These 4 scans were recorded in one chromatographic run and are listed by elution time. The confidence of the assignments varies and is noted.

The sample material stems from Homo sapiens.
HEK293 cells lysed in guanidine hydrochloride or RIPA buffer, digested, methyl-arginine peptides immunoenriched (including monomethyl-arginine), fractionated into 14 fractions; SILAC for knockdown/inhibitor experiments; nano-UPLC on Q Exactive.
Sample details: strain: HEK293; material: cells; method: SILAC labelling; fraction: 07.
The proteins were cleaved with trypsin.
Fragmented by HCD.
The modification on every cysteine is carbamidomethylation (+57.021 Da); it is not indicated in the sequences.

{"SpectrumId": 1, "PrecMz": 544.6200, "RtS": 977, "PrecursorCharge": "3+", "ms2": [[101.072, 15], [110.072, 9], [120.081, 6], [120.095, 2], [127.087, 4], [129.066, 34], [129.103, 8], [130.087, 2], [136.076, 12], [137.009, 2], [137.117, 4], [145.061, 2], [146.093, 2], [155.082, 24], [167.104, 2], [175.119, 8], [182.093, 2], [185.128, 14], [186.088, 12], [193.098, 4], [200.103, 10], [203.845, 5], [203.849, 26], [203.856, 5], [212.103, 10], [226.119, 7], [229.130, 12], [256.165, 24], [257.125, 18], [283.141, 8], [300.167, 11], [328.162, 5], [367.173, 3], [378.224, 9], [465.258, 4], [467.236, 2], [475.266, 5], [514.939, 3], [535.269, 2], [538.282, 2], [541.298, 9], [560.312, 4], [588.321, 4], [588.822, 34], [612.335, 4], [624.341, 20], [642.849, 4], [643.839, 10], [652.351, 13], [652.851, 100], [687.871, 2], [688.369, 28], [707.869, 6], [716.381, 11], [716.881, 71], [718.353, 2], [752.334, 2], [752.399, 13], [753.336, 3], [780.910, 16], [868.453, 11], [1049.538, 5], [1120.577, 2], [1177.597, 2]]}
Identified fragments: {"652.851": "y_11^2", "716.881": "y_12^2", "129.066": "b_2", "588.822": "y_10^2", "257.125": "int(QQ)", "780.910": "y_14^2", "101.072": "a_2", "752.399": "y_13^2", "229.130": "int(QQ-28)", "300.167": "a_4", "200.103": "b_3", "643.839": "y_11-18^2", "175.119": "y_1", "707.869": "y_12-18^2", "328.162": "b_4", "535.269": "b_6-18", "182.093": "b_3-18"}
Plausible peptides: {"AGAQQPLPQPQ[+0.9840]SRPR": "50%", "AGAQQPLPQ[+0.9840]PQSRPR": "35%"}
The doubt is over which residue is modified.
Observed mass: 1630.838 Da

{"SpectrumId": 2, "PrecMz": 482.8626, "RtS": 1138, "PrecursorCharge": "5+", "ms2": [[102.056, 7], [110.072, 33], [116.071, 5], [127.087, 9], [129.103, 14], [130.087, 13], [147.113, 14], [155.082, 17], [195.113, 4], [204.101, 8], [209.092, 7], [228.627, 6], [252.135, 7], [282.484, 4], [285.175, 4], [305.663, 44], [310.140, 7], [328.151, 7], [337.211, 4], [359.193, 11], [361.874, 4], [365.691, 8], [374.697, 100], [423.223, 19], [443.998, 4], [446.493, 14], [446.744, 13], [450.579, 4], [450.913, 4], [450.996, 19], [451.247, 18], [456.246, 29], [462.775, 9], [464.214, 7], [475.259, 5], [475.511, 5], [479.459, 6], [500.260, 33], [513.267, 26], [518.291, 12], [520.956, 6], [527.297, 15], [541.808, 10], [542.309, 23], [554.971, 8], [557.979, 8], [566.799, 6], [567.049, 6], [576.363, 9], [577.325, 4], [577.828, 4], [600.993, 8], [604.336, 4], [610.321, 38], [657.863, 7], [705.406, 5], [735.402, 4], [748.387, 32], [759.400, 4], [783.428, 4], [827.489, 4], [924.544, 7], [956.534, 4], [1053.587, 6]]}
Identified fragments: {"374.697": "b_7^2", "305.663": "y_6^2", "610.321": "y_6", "110.072": "H immonium", "500.260": "b_10^2", "748.387": "b_7", "456.246": "y_4", "513.267": "y_5", "423.223": "b_8^2", "155.082": "int(PG)", "129.103": "y_1-18", "147.113": "y_1", "130.087": "y_1-17", "359.193": "y_3", "127.087": "int(PG-28)", "576.363": "int(PRPPK)", "600.993": "b_17^3", "554.971": "y_16^3", "365.691": "b_7-18^2", "557.979": "b_16^3", "252.135": "int(PPG)", "102.056": "E immonium", "310.140": "int(DPP)", "464.214": "int(PGDPP)", "657.863": "y_12^2", "479.459": "prec-17^5", "228.627": "y_4^2", "705.406": "int(PRPPKE)", "783.428": "y_15^2", "195.113": "int(PP)", "282.484": "b_8^3", "450.913": "b_13^3 M+1", "450.579": "b_13^3"}
Plausible peptides: {"HGRKPGDPPGPPRPPKEPGPPDK": "99%"}
Observed mass: 2409.277 Da | Residues whose order the peaks leave open: H1-D7, P9-G10, P12-R13, P14-K16, P21-D22

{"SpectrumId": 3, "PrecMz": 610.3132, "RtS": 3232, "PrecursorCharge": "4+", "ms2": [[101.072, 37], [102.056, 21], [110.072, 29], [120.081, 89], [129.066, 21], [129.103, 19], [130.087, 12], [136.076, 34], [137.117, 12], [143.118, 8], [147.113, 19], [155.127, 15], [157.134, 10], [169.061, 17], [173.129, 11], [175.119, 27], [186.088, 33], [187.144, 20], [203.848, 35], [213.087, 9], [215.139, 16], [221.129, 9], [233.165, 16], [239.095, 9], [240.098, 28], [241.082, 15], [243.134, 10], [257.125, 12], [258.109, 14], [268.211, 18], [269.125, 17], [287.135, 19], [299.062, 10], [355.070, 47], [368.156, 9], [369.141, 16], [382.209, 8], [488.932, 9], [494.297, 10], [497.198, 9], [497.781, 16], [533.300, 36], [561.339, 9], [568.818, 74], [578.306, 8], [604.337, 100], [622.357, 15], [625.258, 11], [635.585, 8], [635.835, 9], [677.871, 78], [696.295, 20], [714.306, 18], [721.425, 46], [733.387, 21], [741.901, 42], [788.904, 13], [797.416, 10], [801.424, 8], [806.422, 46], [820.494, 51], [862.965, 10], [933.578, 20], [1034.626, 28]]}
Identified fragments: {"604.337": "y_12^2", "120.081": "F immonium", "677.871": "y_13^2", "568.818": "y_11^2", "806.422": "y_15^2", "741.901": "y_14^2", "101.072": "Q immonium", "533.300": "y_10^2", "110.072": "H immonium", "240.098": "int(EQ-18)", "175.119": "y_1", "102.056": "a_1", "733.387": "y_14-17^2", "696.295": "b_6-18", "714.306": "b_6", "369.141": "b_3-18", "497.781": "y_9^2", "215.139": "int(LE-28)", "241.082": "b_2-18", "258.109": "int(EQ)", "257.125": "int(QQ)", "625.258": "b_5-18", "862.965": "y_16^2", "243.134": "int(LE)", "797.416": "y_15-18^2", "497.198": "b_4-18"}
Plausible peptides: {"EEQQQALEQFAAAAAHSTPVRR": "90%"}
Observed mass: 2437.224 Da | Residues whose order the peaks leave open: E1-A6, A14-R21

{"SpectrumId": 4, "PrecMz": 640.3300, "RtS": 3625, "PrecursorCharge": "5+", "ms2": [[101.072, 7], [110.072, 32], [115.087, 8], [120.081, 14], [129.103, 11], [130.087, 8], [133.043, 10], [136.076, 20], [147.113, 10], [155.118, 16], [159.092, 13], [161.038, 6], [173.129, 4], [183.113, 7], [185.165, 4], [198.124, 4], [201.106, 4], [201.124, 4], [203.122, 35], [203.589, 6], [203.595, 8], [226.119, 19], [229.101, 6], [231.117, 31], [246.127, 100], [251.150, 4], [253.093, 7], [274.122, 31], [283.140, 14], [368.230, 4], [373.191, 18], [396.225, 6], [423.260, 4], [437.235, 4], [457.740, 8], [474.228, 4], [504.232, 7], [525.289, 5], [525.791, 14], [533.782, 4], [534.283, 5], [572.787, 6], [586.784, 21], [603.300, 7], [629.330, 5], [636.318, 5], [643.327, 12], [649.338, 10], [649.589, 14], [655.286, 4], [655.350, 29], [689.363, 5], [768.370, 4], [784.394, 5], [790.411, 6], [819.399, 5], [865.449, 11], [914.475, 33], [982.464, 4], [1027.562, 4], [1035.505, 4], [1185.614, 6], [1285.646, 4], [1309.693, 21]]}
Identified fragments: {"246.127": "a_2", "203.122": "int(VM-28)", "914.475": "y_7", "110.072": "H immonium", "231.117": "int(VM)", "274.122": "b_2", "655.350": "y_11^2", "1309.693": "y_11", "136.076": "Y immonium", "226.119": "int(PQ)", "373.191": "b_3", "283.140": "int(PGQ)", "159.092": "W immonium", "129.103": "y_1-18", "865.449": "y_22^3", "147.113": "y_1", "133.043": "a_1", "130.087": "y_1-17", "457.740": "y_7^2", "183.113": "int(TV-18)", "504.232": "b_4", "603.300": "b_5", "101.072": "Q immonium", "396.225": "int(LPGQ)", "790.411": "y_20^3", "819.399": "b_14^2", "689.363": "y_5", "198.124": "int(PQ-28)", "423.260": "y_3", "251.150": "int(HL)", "173.129": "int(TV-28)", "768.370": "int(PQHEYL)", "1027.562": "y_8", "437.235": "y_11^3", "201.124": "int(TV)", "655.286": "int(PQHEY)"}
Plausible peptides: {"CIVMVPQWGTHQTVHLPGQLPQHEYLK as its M+1 isotope": "75%", "CIVMVPQWGTHQ[+0.9840]TVHLPGQLPQHEYLK": "10%"}
Deamidation and a 13C precursor both add about 1 Da.
Observed mass: 3196.614 Da (M+1 peak)